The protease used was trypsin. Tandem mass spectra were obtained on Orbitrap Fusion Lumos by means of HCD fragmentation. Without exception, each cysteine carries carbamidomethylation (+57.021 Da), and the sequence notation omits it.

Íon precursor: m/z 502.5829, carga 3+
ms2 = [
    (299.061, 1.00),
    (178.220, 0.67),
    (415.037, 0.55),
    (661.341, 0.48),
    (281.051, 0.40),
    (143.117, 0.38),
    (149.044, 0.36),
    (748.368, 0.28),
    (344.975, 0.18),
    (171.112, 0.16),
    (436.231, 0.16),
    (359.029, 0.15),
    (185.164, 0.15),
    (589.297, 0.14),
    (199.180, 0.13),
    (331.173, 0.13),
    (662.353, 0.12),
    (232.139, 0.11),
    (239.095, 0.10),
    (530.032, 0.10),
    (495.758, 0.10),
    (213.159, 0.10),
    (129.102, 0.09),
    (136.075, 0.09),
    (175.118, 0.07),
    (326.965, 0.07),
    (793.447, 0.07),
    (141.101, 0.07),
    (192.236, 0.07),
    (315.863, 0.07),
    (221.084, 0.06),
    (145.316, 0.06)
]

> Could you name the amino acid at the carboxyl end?
Arginine, R.

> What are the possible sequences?
GLEDTK(gg)SPQFNR
ID confidence: near certain, 99%
Not ruled out: nothing close

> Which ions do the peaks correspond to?
a2: 143.117
b2: 171.112
y1: 175.118
y5++: 331.173
y3: 436.231
y7++: 495.758
y5: 661.341
y6: 748.368

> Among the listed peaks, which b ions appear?
b2.

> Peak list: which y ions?
y1, y3, y5, y6 and y7.

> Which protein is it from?
Sister chromatid cohesion protein PDS5 homolog A (PDS5A, Q29RF7), residues 126 to 137; the same sequence is also encoded elsewhere (other genes: 1).